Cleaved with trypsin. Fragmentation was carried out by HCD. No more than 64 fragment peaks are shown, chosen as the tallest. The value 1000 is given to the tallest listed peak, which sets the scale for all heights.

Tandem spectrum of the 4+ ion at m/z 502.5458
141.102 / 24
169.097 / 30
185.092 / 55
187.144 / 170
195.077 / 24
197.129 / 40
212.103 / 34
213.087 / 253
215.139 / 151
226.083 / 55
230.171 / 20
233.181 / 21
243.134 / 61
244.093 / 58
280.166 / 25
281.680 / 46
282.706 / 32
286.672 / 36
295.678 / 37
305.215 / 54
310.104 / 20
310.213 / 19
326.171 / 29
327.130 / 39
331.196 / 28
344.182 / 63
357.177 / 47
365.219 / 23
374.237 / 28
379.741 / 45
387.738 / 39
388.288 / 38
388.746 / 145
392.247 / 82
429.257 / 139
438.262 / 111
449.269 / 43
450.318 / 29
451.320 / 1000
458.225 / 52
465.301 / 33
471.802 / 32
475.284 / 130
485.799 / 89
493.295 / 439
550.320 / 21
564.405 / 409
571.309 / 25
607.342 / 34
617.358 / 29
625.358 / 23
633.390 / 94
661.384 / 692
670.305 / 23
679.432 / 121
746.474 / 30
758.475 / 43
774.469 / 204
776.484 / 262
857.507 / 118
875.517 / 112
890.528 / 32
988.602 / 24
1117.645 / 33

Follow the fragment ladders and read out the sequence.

Since the precursor at m/z 502.5458 has charge 4+, its neutral mass is 2006.154 Da.

y-ion ladder, read starting at the C-terminus, from H2O plus a proton (19.018):
y1 451.320: +432.302 = K(+304.21)
y2 564.405: +113.085 = L/I
y3 679.432: +115.027 = D
y4 776.484: +97.052 = P
y5 890.528: +114.044 = N
Going from the last y ion to the whole peptide (MH+): 1116.63 = an unresolved gap

Here is the b series, read from the N-terminus and starting from a proton (1.007):
b1 392.247: +391.240 = S with the terminal +304.21
b2 493.295: +101.048 = T
b4 661.384: +168.089 = a gap consistent with A + P
b5 774.469: +113.085 = L/I
b6 875.517: +101.048 = T
b7 988.602: +113.085 = L/I
b8 1117.645: +129.043 = E

So far the sequence reads [TMTpro]-ST[168.089 Da]LTLENPDLK[TMTpro], with masses in place of the unread parts. L = Leu or Ile.

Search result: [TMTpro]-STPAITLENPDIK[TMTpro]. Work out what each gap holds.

Gap 168.089 -> PA (168.090)
The whole peptide comes to 2006.155 Da, against 2006.154 measured.

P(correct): 0.99
Peaks accounted for: 141.10 internal PA-CO | 169.10 internal PA | 185.09 internal PD-CO | 187.14 internal IT-CO | 197.13 internal IT-H2O | 212.10 internal NP | 213.09 internal PD | 215.14 internal IT | 226.08 internal EN-H2O | 243.13 internal LE | 244.09 internal EN | 282.71 y2++ | 305.22 cleaved tag | 326.17 internal PDI | 327.13 internal NPD | 344.18 internal TLE | 357.18 internal LEN | 379.74 y4-H2O++ | 388.75 y4++ | 392.25 b1 | 451.32 y1 | 458.23 internal TLEN | 465.30 a2 | 475.28 b2-H2O | 493.30 b2 | 564.41 y2 | 617.36 y8++ | 625.36 internal PAITLE | 633.39 a4 | 661.38 b4 | 679.43 y3 | 746.47 a5 | 758.48 y4-H2O | 774.47 b5 | 776.48 y4 | 857.51 b6-H2O | 875.52 b6 | 890.53 y5 | 988.60 b7 | 1117.65 b8